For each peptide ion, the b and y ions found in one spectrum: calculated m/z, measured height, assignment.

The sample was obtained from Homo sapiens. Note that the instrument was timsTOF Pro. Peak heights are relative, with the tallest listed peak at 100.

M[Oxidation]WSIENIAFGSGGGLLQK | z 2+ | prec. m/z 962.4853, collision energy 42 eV
275.1714,100 y2
961.4448,76 b8
1034.5629,72 y11
421.1540,71 b3
1261.6899,55 y13
334.1220,48 b2
777.3236,47 b6
1390.7325,42 y14
816.4574,31 y9
890.4077,28 b7
558.3610,24 y5
963.5258,21 y10
672.4039,11 y7
663.2807,10 b5

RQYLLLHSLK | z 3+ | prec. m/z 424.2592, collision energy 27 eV
561.3143,100 b4
448.2303,90 b3
347.2289,38 y3
484.2878,33 y4
285.1670,27 b2
597.3719,26 y5
787.4825,26 b6
674.3984,18 b5
242.6475,15 y4^2
506.2903,14 b8^2
462.7743,10 b7^2
710.4559,9 y6

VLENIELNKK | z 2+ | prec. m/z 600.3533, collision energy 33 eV
631.3774,100 y5
987.5469,53 y8
858.5043,43 y7
502.3347,39 y4
275.2078,28 y2
1100.6310,26 y9
342.2024,24 b3
213.1598,23 b2
744.4614,22 y6
389.2507,15 y3
811.4560,10 b7
456.2453,10 b4
698.3719,7 b6
569.3293,6 b5

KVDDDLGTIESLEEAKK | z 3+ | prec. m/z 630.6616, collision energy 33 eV
804.4462,100 y7
933.4888,86 y8
523.7900,83 y9^2
573.2515,77 b5
844.4047,69 b8
346.2449,61 y3
475.2875,55 y4
467.2480,52 y8^2
458.2245,47 b4
743.3570,46 b7
604.3301,39 y5
774.3936,36 y14^2
957.4888,36 b9
602.8246,33 y11^2
372.1821,31 b7^2
717.4141,29 y6
275.2078,28 y2
343.1976,28 b3
287.1294,26 b5^2
659.3666,25 y12^2
1204.6420,23 y11
359.2107,21 y6^2
1173.5634,21 b11
808.3885,21 b15^2
543.7693,20 b10^2
686.3356,20 b6
1046.5729,18 y9
402.7267,17 y7^2
1147.6205,13 y10
1086.5314,7 b10

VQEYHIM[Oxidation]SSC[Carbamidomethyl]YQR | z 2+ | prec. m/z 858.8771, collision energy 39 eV
1060.4551,100 y8
357.1768,77 b3
770.3832,75 b6
713.3035,53 y5
917.4186,34 b7
626.2715,26 y4
657.2991,18 b5
947.3710,14 y7

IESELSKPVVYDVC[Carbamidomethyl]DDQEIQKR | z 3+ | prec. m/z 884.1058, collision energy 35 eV
1096.5544,100 y18^2
596.2748,97 y9^2
401.2325,94 y6^2
572.2926,88 b5
544.3566,81 y4
1031.5116,80 y8
932.4489,68 y15^2
884.4724,67 b8
330.1660,59 b3
784.8541,50 y12^2
801.4577,50 y6
1204.5918,49 y20^2
431.2725,34 y3
680.8534,34 b12^2
1191.5422,26 y9
1040.0125,24 y17^2
645.8090,11 y10^2

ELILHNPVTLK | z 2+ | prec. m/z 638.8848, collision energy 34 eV
260.1969,100 y2
361.2445,83 y3
356.2180,65 b3
557.3657,65 y5
671.4086,65 y6
243.1339,62 b2
720.4039,62 b6
921.5516,62 y8
606.3610,60 b5
1034.6357,56 y9
808.4676,55 y7
1017.5728,55 b9
460.3130,48 y4
817.4567,41 b7
469.3021,36 b4
916.5251,31 b8
1130.6569,31 b10

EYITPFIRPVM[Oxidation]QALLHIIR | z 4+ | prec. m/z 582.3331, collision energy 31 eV
326.2187,100 y5^2
288.2030,58 y2
538.3460,57 y4
269.6766,51 y4^2
651.4301,49 y5
963.6098,40 y8
862.0136,34 y14^2
910.5400,29 y15^2
482.3085,27 y8^2
764.5141,20 y6
293.1132,17 b2
401.2871,16 y3
731.9374,13 y12^2
835.5512,12 y7
788.4794,12 y13^2
1306.7664,5 y11

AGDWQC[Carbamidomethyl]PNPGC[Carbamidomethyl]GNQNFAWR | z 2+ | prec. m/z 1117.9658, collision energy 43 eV
718.2614,100 b6
430.1721,90 b4
929.3571,56 b8
558.2307,49 b5
432.2354,45 y3
935.4482,43 y7
361.1983,38 y2
579.3038,34 y4
1152.5004,26 y9
1517.6703,26 y13
693.3467,24 y5
1243.4619,21 b11
1209.5219,17 y10
1306.5746,15 y11

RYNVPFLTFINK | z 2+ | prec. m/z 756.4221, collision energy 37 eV
261.1557,100 y2
890.4883,61 b7
533.2831,48 b4
979.5612,44 y8
777.4042,38 b6
374.2398,34 y3
434.2146,34 b3
991.5359,29 b8
521.3082,27 y4
622.3559,22 y5
1365.7313,20 b11
1251.6885,17 b10
1138.6044,16 b9
1192.6725,5 y10

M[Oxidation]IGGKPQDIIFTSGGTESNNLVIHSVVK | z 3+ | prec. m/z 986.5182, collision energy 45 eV
720.3963,100 y13^2
504.8137,91 y9^2
503.2646,85 b5
561.8351,79 y10^2
375.1697,77 b4
478.7471,73 b9^2
1640.8602,68 y16
682.4246,67 y6
944.9918,67 y18^2
535.2892,65 b10^2
1228.1450,65 y23^2
1317.6871,63 b12
843.4029,60 b8
432.2816,57 y4
1089.0308,49 b21^2
1209.6949,49 y11
1069.5710,45 b10
748.9070,43 y14^2
569.3406,34 y5
1008.6201,30 y9
820.9338,29 y16^2
956.4870,27 b9
1032.4888,24 b20^2
810.4085,15 b16^2
1263.6365,12 b24^2

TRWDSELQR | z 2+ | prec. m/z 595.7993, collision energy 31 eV
632.3362,100 y5
747.3632,76 y6
888.4210,64 b7
258.1561,64 b2
933.4424,58 y7
303.1775,52 y2
416.2616,47 y3
775.3369,44 b6
646.2944,39 b5
444.2354,35 b3
545.3042,23 y4
559.2623,19 b4
1016.4796,17 b8